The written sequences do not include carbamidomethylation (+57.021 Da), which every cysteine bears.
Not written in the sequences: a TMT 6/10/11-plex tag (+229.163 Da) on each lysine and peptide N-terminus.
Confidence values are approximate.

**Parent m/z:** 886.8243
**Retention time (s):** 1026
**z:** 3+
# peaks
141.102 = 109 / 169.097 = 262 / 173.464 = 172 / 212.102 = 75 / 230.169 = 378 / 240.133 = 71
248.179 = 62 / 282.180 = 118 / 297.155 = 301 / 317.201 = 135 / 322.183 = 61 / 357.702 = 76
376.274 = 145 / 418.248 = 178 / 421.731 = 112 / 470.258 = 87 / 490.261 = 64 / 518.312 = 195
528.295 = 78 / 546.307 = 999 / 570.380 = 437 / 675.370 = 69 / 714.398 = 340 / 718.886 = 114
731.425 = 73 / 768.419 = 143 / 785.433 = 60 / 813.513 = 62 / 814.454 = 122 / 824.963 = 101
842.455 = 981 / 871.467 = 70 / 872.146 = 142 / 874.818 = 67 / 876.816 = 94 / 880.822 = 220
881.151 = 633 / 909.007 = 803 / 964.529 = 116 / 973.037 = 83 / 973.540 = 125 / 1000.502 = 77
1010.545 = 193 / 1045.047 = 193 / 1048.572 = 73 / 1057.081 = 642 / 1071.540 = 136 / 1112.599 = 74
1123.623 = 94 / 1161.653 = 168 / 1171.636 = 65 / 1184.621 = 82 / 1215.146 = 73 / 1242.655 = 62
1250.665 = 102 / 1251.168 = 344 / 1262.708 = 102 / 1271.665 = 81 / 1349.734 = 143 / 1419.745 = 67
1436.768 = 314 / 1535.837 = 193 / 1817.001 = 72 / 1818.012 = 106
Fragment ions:
- y1 +K, 376.274
- y3 +PP, 570.380
- y5 +SR, 813.513
- y8 +SNF, 1161.653
- y9 +T, 1262.708
- y10 +S, 1349.734
- y10²⁺, 675.370
- y11 +S, 1436.768
- y11²⁺, 718.886
- y12 +V, 1535.837
- y12²⁺, 768.419
- y13²⁺ +I, 824.963
- y15 +PA, 1817.001
- y15²⁺, 909.007
- y16²⁺ +Q, 973.037
- y18²⁺ +PA, 1057.081
- y20²⁺ +TQ, 1171.636
- b1 +S, 317.201
- b2 +T, 418.248
- b3 +Q, 546.307
- b5 +PA, 714.398
- b6 +Q, 842.455
- b8 +PA, 1010.545
- b9 +I, 1123.623
- b18²⁺, 1045.047
- y11-NH3, 1419.745
- y16-NH3²⁺, 964.529
- y18-NH3²⁺, 1048.572
- y19-NH3²⁺, 1112.599
- b3-H2O, 528.295
- a3, 518.312
- a6, 814.454
- parent-H2O³⁺, 880.822
- parent-NH3³⁺, 881.151
- internal PA-CO, 141.102
- internal PA, 169.097
- internal PAI, 282.180
- internal QPA, 297.155
- intact tag, 230.169
- y16²⁺ iso1, 973.540
- y15 iso1, 1818.012
Proposed sequence: STQPAQPAIVSSTSNFSRPPK
Confidence: high, 99%
Mass error: -1.2 ppm; Explained intensity: 81%; Protein match: MIF4G domain-containing protein (CTHT_0071550, G0SFP0); Location: 543-563; Protein's organism: Chaetomium thermophilum

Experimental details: Sample organism: Thermochaetoides thermophila. Sample details: strain: CGMCC 3.17990; material: mycelium; medium: CCM medium; time: 3 days growth; temperature: 30, 50 and 55 °C mixed in one TMT set; fraction: 9. Proteolytic enzyme: trypsin. Spectra were recorded on Q Exactive Plus using HCD fragmentation.